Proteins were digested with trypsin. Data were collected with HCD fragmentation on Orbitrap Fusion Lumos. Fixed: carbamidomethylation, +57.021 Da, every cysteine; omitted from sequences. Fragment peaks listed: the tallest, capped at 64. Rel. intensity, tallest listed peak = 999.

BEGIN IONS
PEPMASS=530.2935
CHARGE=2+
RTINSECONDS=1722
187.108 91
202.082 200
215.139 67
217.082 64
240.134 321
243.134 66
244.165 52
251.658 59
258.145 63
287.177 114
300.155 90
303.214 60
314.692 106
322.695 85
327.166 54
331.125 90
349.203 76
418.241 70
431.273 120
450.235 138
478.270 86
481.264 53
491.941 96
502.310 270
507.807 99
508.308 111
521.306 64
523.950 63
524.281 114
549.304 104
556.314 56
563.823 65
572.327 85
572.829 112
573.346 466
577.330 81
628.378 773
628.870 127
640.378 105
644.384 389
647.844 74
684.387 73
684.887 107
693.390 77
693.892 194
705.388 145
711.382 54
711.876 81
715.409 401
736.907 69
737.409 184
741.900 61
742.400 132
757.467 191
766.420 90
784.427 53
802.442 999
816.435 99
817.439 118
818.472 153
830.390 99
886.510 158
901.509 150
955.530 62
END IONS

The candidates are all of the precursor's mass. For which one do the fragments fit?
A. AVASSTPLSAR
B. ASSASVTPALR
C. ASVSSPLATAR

Answer: C (ASVSSPLATAR).

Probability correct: 99%
Peak annotations:
ion	m/z
y4	418.241
y6	628.378
y6^2	314.692
y7	715.409
y8	802.442
y9	901.509
b3	258.145
y7-18^2	349.203
y8-18	784.427
b3-18	240.134
b4-18	327.166
Apparently also in the isolation window: NSELEKELAAAQKR, 3+, precursor 529.62. Ions: b2 202.082, y2 303.214, b3 331.125, y3 431.273, y4 502.310, y5 573.346, y6 644.384, y7 757.467, b7 830.390, y8 886.510